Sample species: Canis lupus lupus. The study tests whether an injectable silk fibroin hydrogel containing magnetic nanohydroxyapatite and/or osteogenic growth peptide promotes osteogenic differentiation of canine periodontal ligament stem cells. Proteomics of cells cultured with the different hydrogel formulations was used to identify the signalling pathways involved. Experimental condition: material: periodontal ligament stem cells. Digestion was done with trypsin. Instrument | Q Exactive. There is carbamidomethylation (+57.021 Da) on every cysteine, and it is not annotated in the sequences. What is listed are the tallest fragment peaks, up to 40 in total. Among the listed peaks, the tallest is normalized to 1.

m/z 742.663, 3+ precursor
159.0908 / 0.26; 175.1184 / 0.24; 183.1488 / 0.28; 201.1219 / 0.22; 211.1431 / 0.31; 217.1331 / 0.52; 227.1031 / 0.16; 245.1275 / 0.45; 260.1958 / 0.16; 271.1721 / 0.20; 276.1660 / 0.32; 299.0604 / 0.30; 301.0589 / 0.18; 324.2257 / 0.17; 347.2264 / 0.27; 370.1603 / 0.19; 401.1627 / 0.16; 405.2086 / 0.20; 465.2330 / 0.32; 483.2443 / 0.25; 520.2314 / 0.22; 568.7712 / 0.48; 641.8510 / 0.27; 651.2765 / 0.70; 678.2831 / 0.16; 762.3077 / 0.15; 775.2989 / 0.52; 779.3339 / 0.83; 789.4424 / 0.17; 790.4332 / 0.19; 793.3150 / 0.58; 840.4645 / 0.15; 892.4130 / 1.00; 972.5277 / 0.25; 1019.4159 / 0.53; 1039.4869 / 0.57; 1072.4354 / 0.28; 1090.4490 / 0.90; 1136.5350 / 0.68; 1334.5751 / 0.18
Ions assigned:
y7 892.4130
b9 1090.4490
y6 779.3339
y5 651.2765
y9 1136.5350
b6 793.3150
y8 1039.4869
b8 1019.4159
b6-H2O 775.2989
int(PF-CO) 217.1331
y9^2 568.7712
int(PF) 245.1275
y2 276.1660
b9-H2O 1072.4354
y1 175.1184
y4 520.2314
y3 405.2086
b11 1334.5751
b5 678.2831
int(PE) 227.1031
y6-NH3 762.3077
Interpretation: ETYHFDPEAPFLQMDETR 99%
Monoisotopic mass: 2224.9735 Da | Share of listed intensity explained: 69% | Stretches of unproven order: E1-F5, P7-E8